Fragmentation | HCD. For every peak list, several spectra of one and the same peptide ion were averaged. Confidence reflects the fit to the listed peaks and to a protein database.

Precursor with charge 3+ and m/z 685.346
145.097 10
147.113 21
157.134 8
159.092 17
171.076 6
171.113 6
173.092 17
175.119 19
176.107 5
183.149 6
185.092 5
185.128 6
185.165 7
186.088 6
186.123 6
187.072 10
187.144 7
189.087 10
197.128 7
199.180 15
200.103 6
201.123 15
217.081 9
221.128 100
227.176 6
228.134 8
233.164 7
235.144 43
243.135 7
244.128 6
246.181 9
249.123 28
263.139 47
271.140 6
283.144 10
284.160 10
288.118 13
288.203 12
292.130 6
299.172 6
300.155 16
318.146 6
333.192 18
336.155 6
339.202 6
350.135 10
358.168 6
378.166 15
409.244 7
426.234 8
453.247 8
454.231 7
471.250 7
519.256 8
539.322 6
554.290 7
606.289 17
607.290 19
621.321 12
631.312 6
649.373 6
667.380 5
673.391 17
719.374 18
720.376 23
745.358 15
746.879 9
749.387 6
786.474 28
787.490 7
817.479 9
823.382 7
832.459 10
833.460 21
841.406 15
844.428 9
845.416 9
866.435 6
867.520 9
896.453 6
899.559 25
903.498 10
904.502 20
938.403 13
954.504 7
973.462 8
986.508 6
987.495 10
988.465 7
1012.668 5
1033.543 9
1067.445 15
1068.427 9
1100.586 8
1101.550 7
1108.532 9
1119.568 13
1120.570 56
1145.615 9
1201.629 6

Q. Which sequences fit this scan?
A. VYDALYQTITHGAPN[+0.9840]YVK
Conf.: 0.99

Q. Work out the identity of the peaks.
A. 147.113 -> y1, 246.181 -> y2, 409.244 -> y3, 621.321 -> y5, 749.387 -> y7, 987.495 -> y9, 1100.586 -> y10, 1201.629 -> y11, 746.879 -> y13(2+), 896.453 -> y16(2+), 263.139 -> b2, 378.166 -> b3, 823.382 -> b15(2+), 235.144 -> a2

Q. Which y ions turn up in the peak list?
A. y1, y2, y3, y5, y7, y9, y10, y11, y13 and y16.

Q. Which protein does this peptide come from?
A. Uncharacterized oxidoreductase YhhX (yhhX, P46853), residues 301 to 318.